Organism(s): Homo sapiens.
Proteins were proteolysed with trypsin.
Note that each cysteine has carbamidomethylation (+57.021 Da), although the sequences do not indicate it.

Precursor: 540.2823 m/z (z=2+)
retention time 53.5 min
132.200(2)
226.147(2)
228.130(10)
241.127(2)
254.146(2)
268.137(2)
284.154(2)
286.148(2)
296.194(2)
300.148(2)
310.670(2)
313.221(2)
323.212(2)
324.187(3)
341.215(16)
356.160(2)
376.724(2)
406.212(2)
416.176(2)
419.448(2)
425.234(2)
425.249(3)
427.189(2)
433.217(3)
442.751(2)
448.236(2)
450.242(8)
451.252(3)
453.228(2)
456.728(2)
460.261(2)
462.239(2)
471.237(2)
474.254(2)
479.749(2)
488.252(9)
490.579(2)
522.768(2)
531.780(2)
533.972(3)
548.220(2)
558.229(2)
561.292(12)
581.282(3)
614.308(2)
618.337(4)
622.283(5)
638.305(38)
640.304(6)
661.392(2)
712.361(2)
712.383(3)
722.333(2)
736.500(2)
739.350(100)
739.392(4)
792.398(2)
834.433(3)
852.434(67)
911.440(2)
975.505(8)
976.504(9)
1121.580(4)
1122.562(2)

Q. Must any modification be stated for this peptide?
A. No, none.

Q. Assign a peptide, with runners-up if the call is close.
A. NLITGMFQR 99%

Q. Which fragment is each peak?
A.
228.13: b2
286.15: y2-NH3
313.22: a3
324.19: b3-NH3
341.22: b3
425.23: b4-NH3
433.22: y3-NH3
450.24: y3
474.25: y8-H2O++
581.28: y4
638.31: y5
739.35: y6
852.43: y7

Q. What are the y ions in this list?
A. y3, y4, y5, y6 and y7.

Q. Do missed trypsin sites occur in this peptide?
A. There are none.

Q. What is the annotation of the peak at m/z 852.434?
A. The ion observed at m/z 852.434 is y7. It represents the last 7 residues (ITGMFQR), charge 1+.

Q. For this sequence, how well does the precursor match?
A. The calculated m/z is 540.2870, so the error is -8.6 ppm.